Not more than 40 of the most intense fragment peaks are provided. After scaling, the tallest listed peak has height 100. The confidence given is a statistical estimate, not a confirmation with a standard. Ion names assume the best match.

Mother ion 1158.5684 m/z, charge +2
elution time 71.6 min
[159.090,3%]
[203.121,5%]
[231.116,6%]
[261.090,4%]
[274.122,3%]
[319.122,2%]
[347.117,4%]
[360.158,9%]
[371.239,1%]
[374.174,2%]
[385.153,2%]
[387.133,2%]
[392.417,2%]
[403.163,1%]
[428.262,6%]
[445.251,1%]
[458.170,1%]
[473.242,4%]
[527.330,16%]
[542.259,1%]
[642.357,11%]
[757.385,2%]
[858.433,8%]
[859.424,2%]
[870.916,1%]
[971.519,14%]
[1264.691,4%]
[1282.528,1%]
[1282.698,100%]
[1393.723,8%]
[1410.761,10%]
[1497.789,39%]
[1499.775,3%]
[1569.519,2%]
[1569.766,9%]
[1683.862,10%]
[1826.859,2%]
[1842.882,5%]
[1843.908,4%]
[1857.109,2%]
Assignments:
- W immonium, 159.09
- a2, 203.12
- b2, 231.12
- int. ME, 261.09
- int. LC[Carbamidomethyl], 274.12
- int. C[Carbamidomethyl]W-CO, 319.12
- int. C[Carbamidomethyl]W, 347.12
- b3, 360.16
- y3, 371.24
- int. MEL, 374.17
- int. ELC[Carbamidomethyl]-H2O, 385.15
- int. ELC[Carbamidomethyl], 403.16
- y4, 428.26
- a4, 445.25
- b4, 473.24
- y5, 527.33
- y6, 642.36
- y7, 757.39
- y8, 858.43
- y9, 971.52
- y12-H2O, 1264.69
- y12, 1282.70
- y13-NH3, 1393.72
- y13, 1410.76
- y14, 1497.79
- y15, 1683.86
- y16-NH3, 1826.86
- y16, 1843.91
Proposed peptide: VMELC[Carbamidomethyl]WSQPTLLTDDVGPVR
Certainty: 99%
Other contenders: none
Modifications: carbamidomethylation on C5
Chemical formula: C101H162N26O32S2
Monoisotopic mass: 2315.1290 Da
Precursor error: -2.9 ppm
Bonds covered: 14 of 19
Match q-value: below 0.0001
Protein: Titin (A0A5K4F423)
Location: 5252-5271
Species: Schistosoma mansoni
Order not fixed by the main ion series: V1-M2, P9-L11, P18-R20

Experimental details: Source species: Schistosoma mansoni. Recorded for this sample: material: esophageal fragment; time: adult, 45 days after mouse infection. Digested with trypsin.